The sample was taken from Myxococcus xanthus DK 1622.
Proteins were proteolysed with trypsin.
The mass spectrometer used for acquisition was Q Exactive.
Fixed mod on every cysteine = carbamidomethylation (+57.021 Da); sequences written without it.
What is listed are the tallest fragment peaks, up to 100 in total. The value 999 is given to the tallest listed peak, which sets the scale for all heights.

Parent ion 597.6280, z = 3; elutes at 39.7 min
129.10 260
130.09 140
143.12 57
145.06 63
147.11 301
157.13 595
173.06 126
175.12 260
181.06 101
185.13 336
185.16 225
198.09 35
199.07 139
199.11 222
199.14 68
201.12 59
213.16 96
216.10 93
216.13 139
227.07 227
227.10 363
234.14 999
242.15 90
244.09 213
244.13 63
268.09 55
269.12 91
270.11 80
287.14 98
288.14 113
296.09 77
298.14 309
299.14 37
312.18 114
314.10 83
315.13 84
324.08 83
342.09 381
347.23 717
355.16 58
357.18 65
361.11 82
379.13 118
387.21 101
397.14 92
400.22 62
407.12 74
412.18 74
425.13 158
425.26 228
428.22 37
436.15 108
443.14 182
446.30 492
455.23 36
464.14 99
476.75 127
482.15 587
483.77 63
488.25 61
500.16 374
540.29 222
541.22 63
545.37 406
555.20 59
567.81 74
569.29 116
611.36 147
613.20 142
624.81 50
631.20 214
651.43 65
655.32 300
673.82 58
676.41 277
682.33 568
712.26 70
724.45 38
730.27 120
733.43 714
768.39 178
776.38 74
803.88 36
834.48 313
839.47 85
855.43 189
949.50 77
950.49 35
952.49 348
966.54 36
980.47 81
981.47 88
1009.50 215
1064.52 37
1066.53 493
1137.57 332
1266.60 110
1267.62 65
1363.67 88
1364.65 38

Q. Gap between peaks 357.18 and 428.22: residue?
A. gap=71.04; residue=alanine (A); residue mass=71.04

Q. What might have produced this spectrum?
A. LAN(deam)GAPEAGGPSLDDIHR (98%)

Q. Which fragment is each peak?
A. 157.13 a2; 682.33 y13^2; 1066.53 y10; 952.49 y8; 185.13 b2; 1137.57 y11; 298.14 int(APE); 655.32 y5; 175.12 y1; 425.26 y3; 540.29 y4; 1009.50 y9; 244.09 int(AN(deam)G); 855.43 y7; 768.39 y6; 476.75 y8^2; 569.29 y11^2; 312.18 y2; 1266.60 y12; 1363.67 y13; 315.13 int(AN(deam)GA); 412.18 int(PEAGG); 357.18 b4; 400.22 a5; 355.16 int(GAPE); 673.82 y13-17^2; 624.81 y12-18^2; 428.22 b5; 803.88 y16^2

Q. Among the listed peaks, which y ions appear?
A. y1, y2, y3, y4, y5, y6, y7, y8, y9, y10, y11, y12, y13 and y16.

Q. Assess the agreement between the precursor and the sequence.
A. Calculation gives m/z 597.6271, hence an error of +1.5 ppm.

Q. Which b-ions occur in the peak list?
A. b2, b4 and b5.